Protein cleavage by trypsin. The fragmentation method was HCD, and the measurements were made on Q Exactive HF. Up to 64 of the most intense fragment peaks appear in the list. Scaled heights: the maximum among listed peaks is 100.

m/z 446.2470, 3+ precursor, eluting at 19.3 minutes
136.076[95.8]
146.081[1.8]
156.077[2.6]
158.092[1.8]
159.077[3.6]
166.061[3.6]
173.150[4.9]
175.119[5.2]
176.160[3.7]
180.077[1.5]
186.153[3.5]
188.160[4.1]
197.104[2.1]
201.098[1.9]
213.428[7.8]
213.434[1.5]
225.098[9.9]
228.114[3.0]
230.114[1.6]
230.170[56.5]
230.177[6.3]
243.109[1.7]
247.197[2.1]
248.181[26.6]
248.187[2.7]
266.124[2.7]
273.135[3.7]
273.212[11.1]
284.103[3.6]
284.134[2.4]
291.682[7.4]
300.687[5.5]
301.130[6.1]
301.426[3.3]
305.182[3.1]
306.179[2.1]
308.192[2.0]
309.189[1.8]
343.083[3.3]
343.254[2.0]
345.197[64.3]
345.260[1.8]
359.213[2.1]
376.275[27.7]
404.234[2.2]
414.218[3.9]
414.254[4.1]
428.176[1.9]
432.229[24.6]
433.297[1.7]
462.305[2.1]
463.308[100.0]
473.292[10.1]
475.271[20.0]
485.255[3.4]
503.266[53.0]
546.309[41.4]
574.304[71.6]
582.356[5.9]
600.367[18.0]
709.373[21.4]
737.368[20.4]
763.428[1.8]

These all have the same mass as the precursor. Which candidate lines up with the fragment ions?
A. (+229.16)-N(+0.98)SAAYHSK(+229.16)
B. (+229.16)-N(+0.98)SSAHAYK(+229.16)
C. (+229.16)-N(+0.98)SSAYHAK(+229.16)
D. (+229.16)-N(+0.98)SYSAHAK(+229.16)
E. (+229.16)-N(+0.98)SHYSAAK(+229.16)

The answer is A. Matched b and y ions per candidate: 10 for A, 3 for B, 3 for C, 3 for D and 3 for E.

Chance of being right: 99%
Annotated peaks: {"Imm-Y": 136.076, "internal SA": 159.077, "internal HS-28": 197.104, "internal HS": 225.098, "internal SAA": 230.114, "whole tag": 230.170, "internal YH-28": 273.135, "y3-18^2+": 291.682, "y3^2+": 300.687, "internal YH": 301.130, "b1": 345.197, "y1": 376.275, "a2": 404.234, "b2-18": 414.218, "b2": 432.229, "y2": 463.308, "a3": 475.271, "b3-18": 485.255, "b3": 503.266, "a4": 546.309, "b4": 574.304, "y3-18": 582.356, "y3": 600.367, "a5": 709.373, "b5": 737.368, "y4": 763.428}